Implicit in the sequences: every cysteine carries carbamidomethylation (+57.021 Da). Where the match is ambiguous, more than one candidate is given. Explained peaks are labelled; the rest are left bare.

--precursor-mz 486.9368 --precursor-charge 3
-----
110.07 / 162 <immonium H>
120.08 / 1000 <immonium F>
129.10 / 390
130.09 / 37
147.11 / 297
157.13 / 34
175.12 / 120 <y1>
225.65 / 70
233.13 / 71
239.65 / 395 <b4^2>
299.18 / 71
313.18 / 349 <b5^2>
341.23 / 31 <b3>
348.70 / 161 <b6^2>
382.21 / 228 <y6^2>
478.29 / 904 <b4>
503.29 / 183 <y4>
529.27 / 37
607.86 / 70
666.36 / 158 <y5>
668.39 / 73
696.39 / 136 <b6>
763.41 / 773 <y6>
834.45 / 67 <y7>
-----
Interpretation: RLAHFAPYQVTR
Certainty: high, 99%
Chemical formula: C67H103N21O16; Calculated mass: 1457.7892 Da; Bonds covered: 7 of 11; From protein: Ornithine carbamoyltransferase (argF, Q88NX4); Position in protein: 233-244; Order not shown by the fragments: R1-A3, Q9-T11

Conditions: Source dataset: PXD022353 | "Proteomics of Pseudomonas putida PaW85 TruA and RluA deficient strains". In terms of species, the sample is from Pseudomonas putida KT2440. Conditions of this sample: strain: PaW85 (KT2440 isogenic); material: whole cells; genotype: wild type; medium: M9 glucose + casamino acids; time: mid-log phase. Digested with trypsin. The instrument used was LTQ Orbitrap XL.